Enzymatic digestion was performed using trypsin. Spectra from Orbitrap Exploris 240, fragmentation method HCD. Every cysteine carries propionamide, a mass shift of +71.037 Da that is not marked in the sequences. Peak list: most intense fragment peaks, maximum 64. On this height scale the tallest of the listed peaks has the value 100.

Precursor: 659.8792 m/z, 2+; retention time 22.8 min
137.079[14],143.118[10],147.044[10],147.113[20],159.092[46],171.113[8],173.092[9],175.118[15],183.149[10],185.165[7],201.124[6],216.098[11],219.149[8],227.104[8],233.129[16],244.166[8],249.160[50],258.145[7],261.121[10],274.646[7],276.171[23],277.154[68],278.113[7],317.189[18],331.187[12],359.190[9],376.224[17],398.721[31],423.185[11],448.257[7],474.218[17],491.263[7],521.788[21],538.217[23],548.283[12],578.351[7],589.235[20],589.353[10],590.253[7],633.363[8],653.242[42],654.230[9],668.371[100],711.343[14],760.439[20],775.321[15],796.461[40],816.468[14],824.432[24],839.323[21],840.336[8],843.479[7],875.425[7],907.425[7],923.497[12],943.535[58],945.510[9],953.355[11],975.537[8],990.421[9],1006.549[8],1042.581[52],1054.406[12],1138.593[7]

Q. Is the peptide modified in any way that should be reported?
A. Nope.

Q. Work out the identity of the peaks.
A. 173.092: y2; 249.160: a2; 277.154: b2; 317.189: b5-H2O++; 376.224: b3; 578.351: y10++; 668.371: y6; 796.461: y7; 943.535: y8

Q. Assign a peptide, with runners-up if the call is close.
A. YLVFKPLREPG
Probability: 0.99

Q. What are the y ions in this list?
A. y2, y6, y7, y8 and y10.

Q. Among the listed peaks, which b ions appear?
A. b2 and b3.

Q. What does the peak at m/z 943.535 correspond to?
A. m/z 943.535 is identified as y8, representing the last 8 residues (FKPLREPG), charge 1+.

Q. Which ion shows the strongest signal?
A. m/z: 668.371 | Ion: y6 | Description: the last 6 residues (PLREPG), charge 1+